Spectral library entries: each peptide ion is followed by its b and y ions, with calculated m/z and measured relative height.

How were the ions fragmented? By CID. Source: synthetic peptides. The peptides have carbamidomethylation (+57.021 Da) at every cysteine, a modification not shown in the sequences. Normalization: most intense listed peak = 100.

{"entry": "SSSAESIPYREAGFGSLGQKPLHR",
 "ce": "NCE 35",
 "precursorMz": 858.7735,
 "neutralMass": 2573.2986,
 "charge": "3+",
 "peakList": [[312.1779,2,"y2+"],[389.7378,1,"y6++"],[418.2485,4,"y7++"],[425.2619,2,"y3+"],[462.1831,3,"b5+"],[474.7905,2,"y8++"],[518.3065,2,"y9++"],[522.3147,24,"y4+"],[539.7618,5,"b10++"],[546.8173,4,"y10++"],[549.2151,3,"b6+"],[604.2831,1,"b11++"],[620.3515,5,"y11++"],[639.8017,4,"b12++"],[648.8622,4,"y12++"],[650.4097,10,"y5+"],[662.2991,4,"b7+"],[668.3124,3,"b13++"],[684.3807,7,"y13++"],[741.8466,3,"b14++"],[748.9020,8,"y14++"],[759.3519,3,"b8+"],[770.3574,6,"b15++"],[778.4683,8,"y6+"],[813.8734,5,"b16++"],[826.9526,34,"y15++"],[835.4897,32,"y7+"],[870.4154,2,"b17++"],[898.9261,3,"b18++"],[908.4843,4,"y16++"],[922.4153,3,"b9+"],[948.5737,24,"y8+"],[957.0107,100,"y17++"],[962.9554,2,"b19++"],[1013.5527,17,"y18++"],[1027.0029,3,"b20++"],[1035.6058,5,"y9+"],[1057.0687,31,"y19++"],[1075.5293,4,"b21++"],[1078.5164,4,"b10+"],[1092.6272,8,"y10+"],[1121.5900,15,"y20++"],[1132.0713,4,"b22++"],[1157.1085,3,"y21++"],[1200.6245,23,"y22++"],[1207.5590,3,"b11+"],[1239.6957,2,"y11+"],[1244.1406,2,"y23++"],[1278.5961,4,"b12+"],[1296.7172,1,"y12+"],[1335.6176,3,"b13+"],[1482.6859,2,"b14+"],[1739.8235,2,"b17+"]]}

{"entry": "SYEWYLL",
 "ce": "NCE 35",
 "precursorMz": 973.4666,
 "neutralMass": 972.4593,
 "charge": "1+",
 "peakList": [[380.1452,2,"b3+"],[566.2245,11,"b4+"],[594.3286,5,"y4+"],[723.3712,3,"y5+"],[729.2878,49,"b5+"],[842.3719,100,"b6+"]]}

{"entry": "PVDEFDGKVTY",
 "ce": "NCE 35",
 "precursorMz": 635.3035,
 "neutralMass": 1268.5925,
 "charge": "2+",
 "peakList": [[182.0812,6,"y1+"],[197.1284,15,"b2+"],[283.1288,55,"y2+"],[284.1605,6,"y5++"],[312.1554,34,"b3+"],[382.1973,8,"y3+"],[441.1980,35,"b4+"],[444.7085,3,"b8++"],[494.2427,18,"b9++"],[510.2922,5,"y4+"],[544.7666,81,"b10++"],[567.3137,48,"y5+"],[586.7772,6,"y10++"],[588.2664,28,"b5+"],[682.3406,39,"y6+"],[703.2933,62,"b6+"],[760.3148,7,"b7+"],[829.4091,46,"y7+"],[888.4098,40,"b8+"],[958.4517,22,"y8+"],[987.4782,80,"b9+"],[1073.4786,100,"y9+"],[1088.5259,33,"b10+"],[1172.5470,9,"y10+"]]}

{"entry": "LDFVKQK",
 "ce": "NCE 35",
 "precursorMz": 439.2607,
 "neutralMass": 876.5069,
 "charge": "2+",
 "peakList": [[147.1128,5,"y1+"],[229.1183,30,"b2+"],[275.1714,8,"y2+"],[325.2052,100,"y5++"],[376.1867,17,"b3+"],[382.7187,46,"y6++"],[403.2664,29,"y3+"],[475.2551,6,"b4+"],[502.3347,30,"y4+"],[603.3501,2,"b5+"],[649.4032,79,"y5+"],[731.4086,9,"b6+"],[764.4301,23,"y6+"]]}

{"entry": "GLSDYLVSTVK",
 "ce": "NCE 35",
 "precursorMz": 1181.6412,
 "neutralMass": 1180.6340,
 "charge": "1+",
 "peakList": [[347.2289,2,"y3+"],[373.1718,3,"b4+"],[434.2609,55,"y4+"],[533.3293,35,"y5+"],[536.2351,10,"b5+"],[646.4134,31,"y6+"],[649.3192,25,"b6+"],[748.3876,79,"b7+"],[809.4767,100,"y7+"],[835.4196,28,"b8+"],[924.5037,13,"y8+"],[936.4673,17,"b9+"],[1011.5357,22,"y9+"],[1035.5356,12,"b10+"],[1124.6198,1,"y10+"]]}